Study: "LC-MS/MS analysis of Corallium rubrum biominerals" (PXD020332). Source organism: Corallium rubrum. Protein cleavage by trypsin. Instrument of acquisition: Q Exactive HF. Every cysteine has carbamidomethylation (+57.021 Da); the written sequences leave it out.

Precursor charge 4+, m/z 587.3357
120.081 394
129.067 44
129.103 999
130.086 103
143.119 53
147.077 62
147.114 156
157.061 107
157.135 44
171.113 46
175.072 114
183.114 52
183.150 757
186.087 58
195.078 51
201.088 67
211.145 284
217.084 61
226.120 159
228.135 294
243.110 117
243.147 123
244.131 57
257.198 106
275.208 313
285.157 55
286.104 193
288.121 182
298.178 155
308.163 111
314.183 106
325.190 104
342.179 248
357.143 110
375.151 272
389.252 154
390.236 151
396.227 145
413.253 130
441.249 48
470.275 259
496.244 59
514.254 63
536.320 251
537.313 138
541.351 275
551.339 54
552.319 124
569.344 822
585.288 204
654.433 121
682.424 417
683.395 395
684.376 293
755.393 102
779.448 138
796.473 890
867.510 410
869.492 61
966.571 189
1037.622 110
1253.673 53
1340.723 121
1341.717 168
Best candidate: KVGQGVINPLSSEAVALFFNKK, 0.99
Mods: none
Elemental formula: C108H176N28O30
Precursor error: +1.3 ppm
Explained intensity: 80%
Bonds covered: 15 of 21
From protein: Scleritin (I1VRM5)
Location: 36-57
Precursor neutral mass: 2345.314 Da
Ion assignments: 120.081 -> immonium F; 129.103 -> y1-H2O; 130.086 -> y1-NH3; 143.119 -> int AV-CO; 147.077 -> int SS-CO; 147.114 -> y1; 157.061 -> int SS-H2O; 171.113 -> int AV; 175.072 -> int SS; 186.087 -> int GQ; 201.088 -> int EA; 211.145 -> b2-NH3; 217.084 -> int SE; 228.135 -> int IN; 243.110 -> int GQG; 243.147 -> int NK; 257.198 -> a3; 275.208 -> y2; 285.157 -> int VGQ; 288.121 -> int SEA; 298.178 -> int PLS; 325.190 -> int INP; 342.179 -> int VGQG; 375.151 -> int SSEA; 389.252 -> y3; 396.227 -> b4-NH3; 413.253 -> b4; 470.275 -> b5; 514.254 -> int PLSSE; 536.320 -> y4; 541.351 -> a6; 551.339 -> b6-H2O; 552.319 -> b6-NH3; 569.344 -> b6; 585.288 -> int PLSSEA; 654.433 -> a7; 682.424 -> b7; 683.395 -> y5; 779.448 -> b8-NH3; 796.473 -> b8; 867.510 -> y7; 966.571 -> y8; 1037.622 -> y9; 1253.673 -> y11; 1340.723 -> y12; 1341.717 -> y12 isotope